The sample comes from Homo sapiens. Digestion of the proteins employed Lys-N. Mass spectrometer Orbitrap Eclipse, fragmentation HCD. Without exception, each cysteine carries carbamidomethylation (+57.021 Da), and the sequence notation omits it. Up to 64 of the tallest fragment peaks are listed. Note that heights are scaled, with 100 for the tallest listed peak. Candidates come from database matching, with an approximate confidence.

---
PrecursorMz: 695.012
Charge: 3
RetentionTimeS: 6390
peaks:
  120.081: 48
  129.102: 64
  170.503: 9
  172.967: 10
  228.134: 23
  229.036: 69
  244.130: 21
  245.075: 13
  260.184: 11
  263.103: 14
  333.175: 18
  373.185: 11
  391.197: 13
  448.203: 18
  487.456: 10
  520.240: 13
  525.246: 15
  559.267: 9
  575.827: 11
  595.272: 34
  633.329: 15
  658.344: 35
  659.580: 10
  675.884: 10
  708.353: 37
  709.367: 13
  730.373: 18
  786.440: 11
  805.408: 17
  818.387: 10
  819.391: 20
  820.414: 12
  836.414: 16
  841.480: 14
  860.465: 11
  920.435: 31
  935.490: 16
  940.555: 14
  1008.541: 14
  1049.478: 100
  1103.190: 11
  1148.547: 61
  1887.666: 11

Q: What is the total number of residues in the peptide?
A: Residue count: 18.

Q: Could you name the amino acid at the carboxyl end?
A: It is glycine (G).

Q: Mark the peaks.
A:
F immonium	120.081
internal VQ	228.134
internal DK	244.130
internal DE	245.075
internal FD	263.103
y3	333.175
internal FDK	391.197
y4	448.203
internal FDKE	520.240
b9^2	525.246
b5	559.267
y5	595.272
b6	658.344
y6	708.353
b7	805.408
y7-NH3	819.391
y7	836.414
b8	920.435
y8	935.490
b9	1049.478
b10	1148.547

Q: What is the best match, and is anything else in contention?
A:
1) KSVDEVFDEVVQIFDKEG (confidence 0.99)

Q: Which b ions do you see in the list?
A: b5, b6, b7, b8, b9 and b10.